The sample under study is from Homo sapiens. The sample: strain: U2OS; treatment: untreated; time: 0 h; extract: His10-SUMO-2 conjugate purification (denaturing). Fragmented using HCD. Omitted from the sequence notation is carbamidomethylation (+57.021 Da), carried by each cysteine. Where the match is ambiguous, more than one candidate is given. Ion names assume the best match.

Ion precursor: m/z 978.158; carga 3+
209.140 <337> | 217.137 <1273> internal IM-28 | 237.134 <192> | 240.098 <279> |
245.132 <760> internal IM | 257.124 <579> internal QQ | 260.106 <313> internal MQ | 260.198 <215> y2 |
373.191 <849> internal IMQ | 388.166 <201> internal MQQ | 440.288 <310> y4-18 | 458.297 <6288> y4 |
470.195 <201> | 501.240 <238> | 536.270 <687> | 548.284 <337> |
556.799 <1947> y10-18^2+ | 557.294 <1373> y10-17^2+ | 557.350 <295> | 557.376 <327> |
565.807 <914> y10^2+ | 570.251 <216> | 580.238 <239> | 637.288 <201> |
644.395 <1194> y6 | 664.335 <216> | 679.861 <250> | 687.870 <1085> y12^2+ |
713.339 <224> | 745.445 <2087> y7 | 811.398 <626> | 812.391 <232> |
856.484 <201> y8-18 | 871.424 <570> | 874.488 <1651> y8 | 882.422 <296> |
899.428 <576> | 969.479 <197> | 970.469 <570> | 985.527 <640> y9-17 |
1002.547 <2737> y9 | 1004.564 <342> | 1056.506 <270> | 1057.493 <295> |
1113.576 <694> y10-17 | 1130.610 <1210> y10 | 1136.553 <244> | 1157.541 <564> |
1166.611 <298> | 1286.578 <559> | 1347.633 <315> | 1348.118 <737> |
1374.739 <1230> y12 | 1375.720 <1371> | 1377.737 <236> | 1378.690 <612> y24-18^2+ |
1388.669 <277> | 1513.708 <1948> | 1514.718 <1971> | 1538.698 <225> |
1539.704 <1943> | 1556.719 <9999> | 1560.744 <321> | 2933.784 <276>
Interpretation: SAKGCENLN(deam)IVQDKIMQQETSVPTLK 35%; else SAKGCEN(deam)LNIVQDKIMQQETSVPTLK 25%; else SAKGCENLNIVQ(deam)DKIMQQETSVPTLK 20%; else SAKGCENLNIVQDKIMQQETSVPTLK isolated at M+1 5%
Source protein: FMR1-interacting protein NUFIP2 (NUFIP2, Q7Z417)
Protein's organism: Homo sapiens
Neutral mass: 2931.452 Da